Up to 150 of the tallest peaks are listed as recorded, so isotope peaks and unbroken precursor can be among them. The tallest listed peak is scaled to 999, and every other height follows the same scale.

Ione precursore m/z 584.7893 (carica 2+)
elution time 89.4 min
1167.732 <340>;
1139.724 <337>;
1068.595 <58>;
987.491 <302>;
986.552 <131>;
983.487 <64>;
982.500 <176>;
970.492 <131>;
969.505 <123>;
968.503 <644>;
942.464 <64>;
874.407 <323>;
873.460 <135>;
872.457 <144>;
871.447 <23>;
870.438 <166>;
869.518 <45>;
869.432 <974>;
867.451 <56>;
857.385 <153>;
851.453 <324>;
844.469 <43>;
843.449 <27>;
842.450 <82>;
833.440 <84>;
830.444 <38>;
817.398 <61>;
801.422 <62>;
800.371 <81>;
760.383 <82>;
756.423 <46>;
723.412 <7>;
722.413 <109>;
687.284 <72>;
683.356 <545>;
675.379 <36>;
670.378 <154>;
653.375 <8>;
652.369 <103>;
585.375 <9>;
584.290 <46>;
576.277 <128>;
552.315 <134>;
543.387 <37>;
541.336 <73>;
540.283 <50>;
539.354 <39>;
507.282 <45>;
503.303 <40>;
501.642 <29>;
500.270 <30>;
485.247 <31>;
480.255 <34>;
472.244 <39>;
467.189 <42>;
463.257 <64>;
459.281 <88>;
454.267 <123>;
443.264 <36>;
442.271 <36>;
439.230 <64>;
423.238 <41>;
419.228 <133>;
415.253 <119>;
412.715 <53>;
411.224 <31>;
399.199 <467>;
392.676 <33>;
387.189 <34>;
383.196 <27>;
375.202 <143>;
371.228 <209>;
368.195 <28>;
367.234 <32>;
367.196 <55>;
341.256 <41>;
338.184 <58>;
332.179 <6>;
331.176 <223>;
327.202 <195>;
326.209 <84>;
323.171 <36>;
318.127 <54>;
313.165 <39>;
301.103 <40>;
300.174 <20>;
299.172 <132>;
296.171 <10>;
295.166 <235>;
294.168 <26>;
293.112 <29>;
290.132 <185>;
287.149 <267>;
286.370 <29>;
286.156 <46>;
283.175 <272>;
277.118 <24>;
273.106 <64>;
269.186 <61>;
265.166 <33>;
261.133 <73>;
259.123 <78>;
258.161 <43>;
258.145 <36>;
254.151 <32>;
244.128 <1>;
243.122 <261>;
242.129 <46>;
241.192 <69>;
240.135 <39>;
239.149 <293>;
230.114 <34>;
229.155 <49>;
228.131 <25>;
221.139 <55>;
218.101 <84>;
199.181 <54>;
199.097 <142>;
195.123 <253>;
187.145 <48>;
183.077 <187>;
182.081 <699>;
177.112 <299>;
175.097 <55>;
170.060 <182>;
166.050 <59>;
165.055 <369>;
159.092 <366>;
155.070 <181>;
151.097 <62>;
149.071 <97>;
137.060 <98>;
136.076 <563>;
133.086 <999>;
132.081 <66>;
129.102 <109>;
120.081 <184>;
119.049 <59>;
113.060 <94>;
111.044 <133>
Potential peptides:
#1 WMEKELGLY, probability 99%
Formula: C55H81N11O15S
Monoisotopic mass: 1167.5634 Da
Matched intensity: 24%
Bond coverage: 6 of 8
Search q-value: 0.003
Precursor neutral mass: 1167.564 Da
Order taken from the database: K4-L6
Fragment annotation: 182.081 [y1] | 295.166 [y2] | 722.413 [y6] | 851.453 [y7] | 982.500 [y8] | 318.127 [b2] | 817.398 [b6] | 874.407 [b7] | 987.491 [b8] | 833.440 [y7-H2O] | 687.284 [b5-NH3] | 800.371 [b6-NH3] | 857.385 [b7-NH3] | 485.247 [b8-H2O 2+] | 290.132 [a2] | 576.277 [prec-NH3 2+] | 371.228 [internal-KEL] | 387.189 [internal-EKE] | 500.270 [internal-EKEL] | 136.076 [imm(Y)] | 159.092 [imm(W)] | 296.171 [y2 13C] | 723.412 [y6 13C]
Looks chimeric with: AQVWMITRY (2+, m/z 584.30): 299.172 [b3] | 338.184 [y2] | 439.230 [y3] | 552.315 [y4] | 683.356 [y5] | 869.432 [y6] | 968.503 [y7]

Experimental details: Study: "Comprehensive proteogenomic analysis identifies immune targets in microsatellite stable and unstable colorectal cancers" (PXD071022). Sample organism: Homo sapiens. Recorded for this sample: material: primary tumor tissue (colon); clinical group: colorectal adenocarcinoma; extract: HLA class I peptides (W6/32 immunoprecipitation). Undigested sample; no protease applied. Instrument used: Orbitrap Ascend.